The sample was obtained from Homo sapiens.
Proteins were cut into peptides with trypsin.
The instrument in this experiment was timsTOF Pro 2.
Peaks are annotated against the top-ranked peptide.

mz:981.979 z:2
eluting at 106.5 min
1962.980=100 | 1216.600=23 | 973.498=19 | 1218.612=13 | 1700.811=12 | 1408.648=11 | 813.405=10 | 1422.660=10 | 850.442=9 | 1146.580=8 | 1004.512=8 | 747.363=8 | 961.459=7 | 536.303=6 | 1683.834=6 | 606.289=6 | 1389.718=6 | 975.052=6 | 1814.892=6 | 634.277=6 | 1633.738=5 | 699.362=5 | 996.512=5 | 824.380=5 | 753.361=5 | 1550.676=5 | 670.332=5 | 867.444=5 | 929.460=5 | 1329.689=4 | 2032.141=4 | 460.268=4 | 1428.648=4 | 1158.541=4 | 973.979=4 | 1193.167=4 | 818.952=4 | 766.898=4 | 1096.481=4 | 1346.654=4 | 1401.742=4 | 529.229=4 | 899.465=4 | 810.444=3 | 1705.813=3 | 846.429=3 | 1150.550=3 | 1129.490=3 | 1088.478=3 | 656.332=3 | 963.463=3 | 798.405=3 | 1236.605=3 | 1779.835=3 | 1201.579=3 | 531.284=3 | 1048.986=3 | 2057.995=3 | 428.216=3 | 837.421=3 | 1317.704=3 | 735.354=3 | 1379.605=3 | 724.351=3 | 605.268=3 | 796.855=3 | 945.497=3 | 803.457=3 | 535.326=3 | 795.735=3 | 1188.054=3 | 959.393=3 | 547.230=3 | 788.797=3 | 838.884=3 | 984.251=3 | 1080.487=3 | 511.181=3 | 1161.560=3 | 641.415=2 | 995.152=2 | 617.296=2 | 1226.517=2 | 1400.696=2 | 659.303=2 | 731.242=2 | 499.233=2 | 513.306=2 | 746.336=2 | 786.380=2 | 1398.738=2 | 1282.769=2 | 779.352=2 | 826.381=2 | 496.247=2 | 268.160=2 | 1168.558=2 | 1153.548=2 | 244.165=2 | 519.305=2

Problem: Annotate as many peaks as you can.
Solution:
* 535.326 = y4
* 810.444 = y6
* 996.512 = y8
* 1216.600 = y10
* 1329.689 = y11
* 1400.696 = y12
* 1700.811 = y15
* 634.277 = b6
* 747.363 = b7
* 1096.481 = b10
* 1428.648 = b13
* 850.442 = y7-NH3
* 656.332 = y11-H2O++
* 1683.834 = y15-NH3
* 786.380 = b8-H2O
* 606.289 = a6

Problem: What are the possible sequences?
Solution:
1) YVQGDAIGYEGFQQFLK [0.99]
Probable second peptide in the scan: IAQDLEM(ox)YGINYFEIK/2 at m/z 981.98, with y4 536.303, b6 670.332, y6 813.405, y9 1146.580, y11 1422.660